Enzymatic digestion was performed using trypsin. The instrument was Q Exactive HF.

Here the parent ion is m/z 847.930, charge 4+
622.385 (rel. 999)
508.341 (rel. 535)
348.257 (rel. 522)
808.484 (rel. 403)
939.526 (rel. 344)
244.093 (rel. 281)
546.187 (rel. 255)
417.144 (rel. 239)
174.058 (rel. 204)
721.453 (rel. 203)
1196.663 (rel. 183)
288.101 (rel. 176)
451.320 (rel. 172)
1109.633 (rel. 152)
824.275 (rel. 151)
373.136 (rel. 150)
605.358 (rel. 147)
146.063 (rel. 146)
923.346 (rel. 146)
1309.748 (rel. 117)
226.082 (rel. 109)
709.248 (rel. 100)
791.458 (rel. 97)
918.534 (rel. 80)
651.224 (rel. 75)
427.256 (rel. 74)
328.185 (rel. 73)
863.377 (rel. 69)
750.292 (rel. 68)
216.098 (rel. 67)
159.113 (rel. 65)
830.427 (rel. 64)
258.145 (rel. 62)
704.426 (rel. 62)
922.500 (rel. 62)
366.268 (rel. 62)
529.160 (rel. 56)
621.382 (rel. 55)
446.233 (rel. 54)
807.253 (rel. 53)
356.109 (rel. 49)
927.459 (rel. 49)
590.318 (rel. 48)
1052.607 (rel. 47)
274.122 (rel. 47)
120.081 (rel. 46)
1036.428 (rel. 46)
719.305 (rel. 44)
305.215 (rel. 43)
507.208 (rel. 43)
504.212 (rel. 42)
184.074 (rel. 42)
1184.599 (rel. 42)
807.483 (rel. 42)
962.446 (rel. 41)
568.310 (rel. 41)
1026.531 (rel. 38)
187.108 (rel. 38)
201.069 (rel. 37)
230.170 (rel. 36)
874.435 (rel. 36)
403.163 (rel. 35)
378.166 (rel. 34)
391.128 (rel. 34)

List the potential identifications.
(ac)-MNEEYDVIVLGTGLTEC(cam)ILSGIMSVNGK(tmtpro)
ID confidence: near certain

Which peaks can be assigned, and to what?
y1+ (451.32); y2+ (508.34); y3+ (622.39); y4+ (721.45); y5+ (808.48); y6+ (939.53); y7+ (1052.61); y8+ (1109.63); y9+ (1196.66); y10+ (1309.75); b1+ (174.06); b2+ (288.10); b3+ (417.14); b4+ (546.19); b5+ (709.25); b6+ (824.28); b7+ (923.35); b8+ (1036.43); y3-NH3+ (605.36); y4-NH3+ (704.43); y5-NH3+ (791.46); y6-NH3+ (922.50); y9-NH3++ (590.32); b4-NH3+ (529.16); b6-NH3+ (807.25); a1+ (146.06); SV-CO internal (159.11); SV internal (187.11); GTG internal (216.10); NE-H2O internal (226.08); NE internal (244.09); LSG internal (258.15); C(cam)I internal (274.12); DVI internal (328.19); NEE internal (373.14); YDV internal (378.17); TEC(cam) internal (391.13); EC(cam)I internal (403.16); DVIV internal (427.26); LTEC(cam) internal (504.21); EYDV internal (507.21); tag ion (305.22)

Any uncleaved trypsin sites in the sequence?
No.

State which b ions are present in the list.
b1, b2, b3, b4, b5, b6, b7 and b8.

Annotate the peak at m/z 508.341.
Peak m/z 508.341 -> y2+: the last 2 residues (GK), charge 1+.